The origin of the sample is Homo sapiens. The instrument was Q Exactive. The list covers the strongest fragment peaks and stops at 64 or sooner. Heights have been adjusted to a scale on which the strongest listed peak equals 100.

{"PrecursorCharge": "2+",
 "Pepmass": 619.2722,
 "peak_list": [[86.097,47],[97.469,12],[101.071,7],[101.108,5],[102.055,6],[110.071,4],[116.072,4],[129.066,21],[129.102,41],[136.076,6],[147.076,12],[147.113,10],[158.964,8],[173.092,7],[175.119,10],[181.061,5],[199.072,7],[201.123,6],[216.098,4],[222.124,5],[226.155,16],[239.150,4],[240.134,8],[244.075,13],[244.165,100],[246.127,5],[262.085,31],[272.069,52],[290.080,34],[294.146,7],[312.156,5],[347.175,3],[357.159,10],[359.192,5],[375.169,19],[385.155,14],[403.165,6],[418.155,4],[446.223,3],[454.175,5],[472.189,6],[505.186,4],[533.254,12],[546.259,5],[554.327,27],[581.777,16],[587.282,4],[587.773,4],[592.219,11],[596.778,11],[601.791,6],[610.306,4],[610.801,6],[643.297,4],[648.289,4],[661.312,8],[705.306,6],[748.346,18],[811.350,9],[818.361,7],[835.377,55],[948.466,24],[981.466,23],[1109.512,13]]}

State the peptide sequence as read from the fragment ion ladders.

The precursor sits at m/z 619.2722 with charge 2+, so the neutral mass is 1236.530 Da.

y series, C-terminal end first, starting from the mass of water plus a proton (19.018):
y1 147.113: +128.095 = K
y2 244.165: +97.052 = P
y3 359.192: +115.027 = D
y4 446.223: +87.031 = S
y5 533.254: +87.031 = S
y6 661.312: +128.058 = Q
y7 748.346: +87.034 = S
y8 835.377: +87.031 = S
y9 948.466: +113.089 = L/I
From the final y ion to the whole peptide (MH+): 289.07 = a mass that would fit C(+57.02) + E

b ions: N-terminus first, starting mass one proton (1.007):
b2 290.080: +289.073 = a mass that would fit C(+57.02) + E
b3 403.165: +113.085 = L/I

Reading, N- to C-terminus: <gap 289.073>LSSQSSDPK (unresolved stretches are given as masses). L = Leu or Ile.

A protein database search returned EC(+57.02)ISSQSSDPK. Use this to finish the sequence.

- EC(+57.02): calculated 289.073, observed 289.073
The peptide's calculated mass is 1236.529 Da.

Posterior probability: 99%
Explained peaks: 147.113 y1, 244.165 y2, 359.192 y3, 446.223 y4, 533.254 y5, 661.312 y6, 748.346 y7, 835.377 y8, 948.466 y9, 290.080 b2, 403.165 b3, 129.102 y1-H2O, 226.155 y2-H2O, 643.297 y6-H2O, 818.361 y8-NH3, 272.069 b2-H2O, 385.155 b3-H2O, 472.189 b4-H2O, 102.055 a1, 262.085 a2, 375.169 a3, 201.123 internal IS, 216.098 internal SQ, 418.155 internal QSSD, 86.097 imm(L/I), 101.071 imm(Q), 101.108 imm(K)